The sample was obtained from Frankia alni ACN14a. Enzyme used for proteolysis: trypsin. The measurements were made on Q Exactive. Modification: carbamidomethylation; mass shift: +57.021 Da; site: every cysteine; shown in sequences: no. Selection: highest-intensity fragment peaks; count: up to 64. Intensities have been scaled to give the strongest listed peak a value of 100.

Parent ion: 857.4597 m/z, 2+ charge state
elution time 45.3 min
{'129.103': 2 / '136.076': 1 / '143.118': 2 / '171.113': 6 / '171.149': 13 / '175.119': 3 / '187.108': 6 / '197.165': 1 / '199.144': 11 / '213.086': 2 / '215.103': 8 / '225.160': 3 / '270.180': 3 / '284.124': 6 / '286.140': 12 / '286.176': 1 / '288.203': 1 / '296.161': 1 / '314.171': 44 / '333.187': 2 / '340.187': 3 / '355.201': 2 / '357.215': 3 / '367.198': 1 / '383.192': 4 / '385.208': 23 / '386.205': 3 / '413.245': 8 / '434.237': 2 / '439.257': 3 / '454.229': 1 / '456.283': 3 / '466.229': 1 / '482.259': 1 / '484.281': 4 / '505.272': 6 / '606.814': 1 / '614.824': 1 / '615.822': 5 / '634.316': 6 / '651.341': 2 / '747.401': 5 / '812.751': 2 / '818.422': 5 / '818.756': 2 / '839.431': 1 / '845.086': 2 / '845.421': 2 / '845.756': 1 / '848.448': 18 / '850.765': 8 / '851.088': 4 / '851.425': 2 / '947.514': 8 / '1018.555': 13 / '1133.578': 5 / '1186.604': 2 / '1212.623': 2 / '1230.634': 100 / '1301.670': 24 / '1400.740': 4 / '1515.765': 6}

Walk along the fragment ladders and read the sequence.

Precursor (2+) at m/z 857.4597: neutral mass 1712.905 Da.

In the y series, reading runs from the C-terminus and begins at water plus a proton (19.018):
y1 175.119: +156.101 = R
y3 333.187: +158.068 = a gap that may be A + S, or G + T (this step gives no order)
y4 434.237: +101.050 = T
y5 505.272: +71.035 = A
y6 634.316: +129.044 = E
y7 747.401: +113.085 = L/I
y8 848.448: +101.047 = T
y9 947.514: +99.066 = V
y10 1018.555: +71.041 = A
y11 1133.578: +115.023 = D
y12 1230.634: +97.056 = P
y13 1301.670: +71.036 = A
y14 1400.740: +99.070 = V
y15 1515.765: +115.025 = D
Between the last y ion and the whole peptide (MH+): 198.15 = possibly V + V

b series, N-terminal end first, starting from the mass of a proton (1.007):
b2 199.144: +198.137 = possibly V + V
b3 314.171: +115.027 = D
b5 484.281: +170.110 = a gap that may be A + V, or G + L/I (this step gives no order)

The steps fix <198.137>DVAPDAVTLEAT<158.068>R, where a mass stands for residues that they leave open. Any L could be I.

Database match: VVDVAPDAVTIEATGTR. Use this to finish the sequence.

The gap of 198.137 is VV, calculated 198.137.
The gap of 158.068 is GT, calculated 158.069.
Its calculated mass is 1712.894 Da, and the precursor gives 1712.905.

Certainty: 0.90
Ions assigned: 143.118: int(VA-28); 171.113: int(VA); 171.149: a2; 175.119: y1; 187.108: int(VD-28); 199.144: b2; 213.086: int(PD); 215.103: int(VD); 284.124: int(APD); 286.140: int(DVA); 286.176: a3; 296.161: b3-18; 314.171: b3; 333.187: y3; 383.192: int(DVAP); 385.208: int(VDVA); 434.237: y4; 456.283: a5; 484.281: b5; 505.272: y5; 606.814: y12-18^2+; 615.822: y12^2+; 634.316: y6; 651.341: y13^2+; 747.401: y7; 848.448: y8; 947.514: y9; 1018.555: y10; 1133.578: y11; 1212.623: y12-18; 1230.634: y12; 1301.670: y13; 1400.740: y14; 1515.765: y15